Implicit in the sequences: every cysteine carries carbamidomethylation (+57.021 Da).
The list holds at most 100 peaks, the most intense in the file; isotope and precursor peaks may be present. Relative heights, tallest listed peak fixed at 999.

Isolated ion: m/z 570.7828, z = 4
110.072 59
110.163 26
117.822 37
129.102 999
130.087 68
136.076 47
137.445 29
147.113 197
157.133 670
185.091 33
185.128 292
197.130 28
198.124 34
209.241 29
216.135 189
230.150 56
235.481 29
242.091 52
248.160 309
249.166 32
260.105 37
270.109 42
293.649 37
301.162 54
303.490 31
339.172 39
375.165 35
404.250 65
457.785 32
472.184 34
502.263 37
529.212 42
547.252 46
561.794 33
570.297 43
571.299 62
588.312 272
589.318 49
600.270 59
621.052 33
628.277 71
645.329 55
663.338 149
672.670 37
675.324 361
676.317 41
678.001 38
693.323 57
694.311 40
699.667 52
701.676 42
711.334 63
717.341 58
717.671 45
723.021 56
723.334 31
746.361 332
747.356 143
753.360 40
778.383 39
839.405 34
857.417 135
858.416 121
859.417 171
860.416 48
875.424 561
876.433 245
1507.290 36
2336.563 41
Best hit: IASGRPYNPSM(ox)SKPDGW(ox)GVTK (70%)
Matched peaks: 129.10: y1-H2O; 130.09: y1-NH3; 136.08: Imm-Y; 147.11: y1; 157.13: a2; 185.09: int. PS; 185.13: b2; 198.12: int. SK-H2O; 216.14: int. SK; 230.15: y2-H2O; 248.16: y2; 249.17: y2 13C; 260.11: int. GW(ox); 270.11: int. PDG; 301.16: int. SGR; 375.17: int. PYN; 404.25: y4; 472.18: int. PDGW(ox); 502.26: y9²⁺; 547.25: int. PSM(ox)SK; 588.31: y5-H2O; 589.32: y5-H2O 13C; 645.33: y6-H2O; 711.33: y13²⁺; 857.42: y8-H2O; 858.42: y8-H2O 13C; 875.42: y8; 876.43: y8 13C

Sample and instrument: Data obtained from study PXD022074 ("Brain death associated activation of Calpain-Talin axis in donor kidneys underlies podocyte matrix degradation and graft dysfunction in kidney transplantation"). The sample comes from Homo sapiens. Biopsies homogenised in RIPA with inhibitors; pools of five per outcome separated by SDS-PAGE, lanes cut into horizontal slices, in-gel reduction, alkylation and trypsin digestion; nano-UHPLC-MS/MS on Q Exactive HF, label-free. The sample: run type: fraction series; material: kidney cortex biopsy, pooled; fraction: gel slice 14. The peptides result from digestion with trypsin. MS instrument: Q Exactive HF.